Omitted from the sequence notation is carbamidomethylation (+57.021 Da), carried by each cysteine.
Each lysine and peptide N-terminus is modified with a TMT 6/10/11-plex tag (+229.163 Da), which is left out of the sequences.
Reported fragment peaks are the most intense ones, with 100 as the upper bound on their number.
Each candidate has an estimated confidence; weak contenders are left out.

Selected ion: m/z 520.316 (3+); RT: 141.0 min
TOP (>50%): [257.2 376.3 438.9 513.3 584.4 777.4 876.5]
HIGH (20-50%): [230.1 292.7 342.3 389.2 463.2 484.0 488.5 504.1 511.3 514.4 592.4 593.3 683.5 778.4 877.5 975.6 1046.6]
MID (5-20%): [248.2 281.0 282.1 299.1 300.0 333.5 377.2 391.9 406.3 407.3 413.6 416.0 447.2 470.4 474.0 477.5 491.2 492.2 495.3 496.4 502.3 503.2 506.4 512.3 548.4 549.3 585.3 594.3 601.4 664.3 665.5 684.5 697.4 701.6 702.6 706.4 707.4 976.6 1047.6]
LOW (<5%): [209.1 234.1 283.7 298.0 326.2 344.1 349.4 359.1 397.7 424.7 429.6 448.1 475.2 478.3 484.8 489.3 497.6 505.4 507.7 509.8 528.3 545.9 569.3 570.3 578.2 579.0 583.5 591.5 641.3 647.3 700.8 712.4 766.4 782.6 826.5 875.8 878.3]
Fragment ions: 376.3 y1, 513.3 y2, 257.2 y2^2, 584.4 y3, 292.7 y3^2, 683.5 y4, 342.3 y4^2, 391.9 y5^2, 484.0 y7^2, 706.4 b4, 777.4 b5, 389.2 b5^2, 876.5 b6, 438.9 b6^2, 975.6 b7, 488.5 b7^2, 1046.6 b8, 495.3 y2-H2O, 514.4 y2+i, 585.3 y3+i, 684.5 y4+i, 707.4 b4+i, 778.4 b5+i, 877.5 b6+i, 976.6 b7+i, 1047.6 b8+i
Leading candidate: FTDLAVVAHK
Match probability: 0.99
Mods: only the fixed ones
Monoisotopic mass: 1557.9285 Da
Share of listed intensity explained: 62%
Precursor neutral mass: 1557.926 Da
Order not fixed by the main ion series: F1-D3

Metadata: organism=Mus musculus. Protease: trypsin. The fragmentation method was CID, and the measurements were made on Orbitrap Fusion Lumos. Fragment masses are of low resolution, good to about 0.5 m/z.